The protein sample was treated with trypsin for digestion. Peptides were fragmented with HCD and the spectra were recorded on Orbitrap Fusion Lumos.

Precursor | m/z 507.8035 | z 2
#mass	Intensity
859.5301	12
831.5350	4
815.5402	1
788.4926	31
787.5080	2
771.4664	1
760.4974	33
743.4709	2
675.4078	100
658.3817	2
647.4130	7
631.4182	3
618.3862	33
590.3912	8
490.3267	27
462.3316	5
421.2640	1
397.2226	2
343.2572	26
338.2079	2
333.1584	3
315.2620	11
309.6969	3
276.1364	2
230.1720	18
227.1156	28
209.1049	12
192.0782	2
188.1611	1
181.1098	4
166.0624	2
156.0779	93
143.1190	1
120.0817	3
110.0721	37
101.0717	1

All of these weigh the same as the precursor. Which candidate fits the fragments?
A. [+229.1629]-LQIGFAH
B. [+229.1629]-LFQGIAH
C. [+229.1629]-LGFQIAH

B, peptide [+229.1629]-LFQGIAH.

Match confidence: 0.99
Fragment annotation: b4 (675.4078), y1 (156.0779), immonium H (110.0721), b3 (618.3862), a5 (760.4974), b5 (788.4926), y2 (227.1156), b2 (490.3267), b1 (343.2572), intact tag (230.1720), y2-H2O (209.1049), b6 (859.5301), a1 (315.2620), a3 (590.3912), a4 (647.4130), a2 (462.3316), a6 (831.5350), int FQG (333.1584), immonium F (120.0817), int FQ (276.1364), b4-NH3 (658.3817), y4 (397.2226), immonium Q (101.0717), b5-NH3 (771.4664)